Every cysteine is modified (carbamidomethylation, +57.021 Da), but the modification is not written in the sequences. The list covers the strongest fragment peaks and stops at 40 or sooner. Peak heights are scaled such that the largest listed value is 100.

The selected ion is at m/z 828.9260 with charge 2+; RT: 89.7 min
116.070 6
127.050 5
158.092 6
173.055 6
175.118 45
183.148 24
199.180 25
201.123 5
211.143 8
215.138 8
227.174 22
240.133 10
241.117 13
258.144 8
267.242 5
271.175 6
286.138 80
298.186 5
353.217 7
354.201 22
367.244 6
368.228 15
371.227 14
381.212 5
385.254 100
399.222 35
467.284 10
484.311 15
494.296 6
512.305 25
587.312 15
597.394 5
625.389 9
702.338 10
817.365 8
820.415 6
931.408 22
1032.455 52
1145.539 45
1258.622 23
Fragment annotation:
175.118  y1
385.254  y3
587.312  y5
702.338  y6
817.365  y7
931.408  y8
1032.455  y9
1145.539  y10
1258.622  y11
173.055  b2
286.138  b3
399.222  b4
512.305  b5
625.389  b6
158.092  y1-NH3
271.175  y2-NH3
367.244  y3-H2O
368.228  y3-NH3
381.212  b4-H2O
494.296  b5-H2O
258.144  a3
371.227  a4
484.311  a5
597.394  a6
820.415  precursor-NH3^2
183.148  PI-CO internal
199.180  LL-CO internal
211.143  PI internal
215.138  LT internal
227.174  LL internal
Possible peptides:
1. GDLLLLTNDDSDPIR	99%
PTMs: none; Calculated mass: 1655.8366 Da; Matched intensity: 88%; Backbone bonds with an ion: 11 of 14; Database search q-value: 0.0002; Source protein: Signal peptidase complex catalytic subunit SEC11 (bma-sec-11, A0A0J9Y5K5); Location: 66-80; Organism: Brugia malayi; Neutral mass: 1655.837 Da

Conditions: In terms of species, the sample is from Brugia malayi. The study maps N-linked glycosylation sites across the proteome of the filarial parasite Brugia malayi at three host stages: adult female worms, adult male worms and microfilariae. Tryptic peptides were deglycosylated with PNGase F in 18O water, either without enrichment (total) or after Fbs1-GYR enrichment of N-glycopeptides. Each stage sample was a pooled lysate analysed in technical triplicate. Sample details: material: microfilariae; time: microfilariae; treatment: PNGase F deglycosylation in 18O water; extract: total tryptic peptides (no enrichment). Proteolysis was carried out with trypsin. Instrument: Q Exactive, HCD.